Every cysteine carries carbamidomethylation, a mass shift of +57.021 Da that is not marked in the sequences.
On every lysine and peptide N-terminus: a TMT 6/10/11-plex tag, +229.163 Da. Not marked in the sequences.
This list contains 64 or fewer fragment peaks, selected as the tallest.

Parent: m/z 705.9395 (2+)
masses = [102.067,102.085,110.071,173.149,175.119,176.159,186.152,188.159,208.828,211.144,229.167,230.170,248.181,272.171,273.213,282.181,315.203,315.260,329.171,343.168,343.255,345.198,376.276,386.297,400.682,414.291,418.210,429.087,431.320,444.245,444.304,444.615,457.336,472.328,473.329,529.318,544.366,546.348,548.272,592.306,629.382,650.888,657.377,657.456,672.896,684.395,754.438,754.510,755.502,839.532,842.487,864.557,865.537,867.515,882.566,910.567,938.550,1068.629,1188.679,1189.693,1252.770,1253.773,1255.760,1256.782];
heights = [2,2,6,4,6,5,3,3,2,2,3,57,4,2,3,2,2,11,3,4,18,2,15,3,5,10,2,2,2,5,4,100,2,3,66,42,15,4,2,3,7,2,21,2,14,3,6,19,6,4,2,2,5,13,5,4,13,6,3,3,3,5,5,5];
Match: LADQPLAPK 99%
Modified residues: only the fixed ones
Intensity explained: 56%
Bond coverage: 8 of 8
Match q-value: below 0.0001
Protein's organism: Rattus norvegicus
Ion assignments:
PL internal 211.144
whole tag 230.170
PLA internal 282.181
a1 315.260
b1 343.255
y1 376.276
a2 386.297
b2 414.291
y2 473.329
b3 529.318
y3 544.366
a4 629.382
b4 657.377
y4 657.456
y5 754.510
y6-NH3 865.537
b6 867.515
y6 882.566
b7 938.550
y8 1068.629

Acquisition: Species sampled: Rattus norvegicus. The peptides result from digestion with trypsin. Instrument of acquisition: LTQ Orbitrap Elite.